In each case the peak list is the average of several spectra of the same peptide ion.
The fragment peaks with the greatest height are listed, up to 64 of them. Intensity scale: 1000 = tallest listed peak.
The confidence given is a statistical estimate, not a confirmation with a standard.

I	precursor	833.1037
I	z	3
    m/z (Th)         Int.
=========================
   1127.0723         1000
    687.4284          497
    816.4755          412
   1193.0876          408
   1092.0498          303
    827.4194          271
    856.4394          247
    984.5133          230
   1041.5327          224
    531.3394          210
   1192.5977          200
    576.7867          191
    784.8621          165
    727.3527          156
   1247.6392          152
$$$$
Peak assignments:
531.3394: y5
687.4284: y7 +GV
816.4755: y8 +E
856.4394: y16++
1127.0723: y22++
1192.5977: y23++ +M
576.7867: b11++
727.3527: b14++ +VSD
784.8621: b15++ +D
827.4194: precursor-NH3+++
1193.0876: y23++ 13C
Candidate: IMATNGVVHQTVSDDLEGVSAILK
Match probability: 0.90
PTMs: none | Theoretical neutral mass: 2496.2894 Da | Share of listed intensity explained: 81% | Residues whose order the peaks leave open: A3-V8, H9-T11, V12-D14, G18-V19, S20-K24

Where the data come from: The sample analysed here came from Zea mays. Fragmentation was done with CID.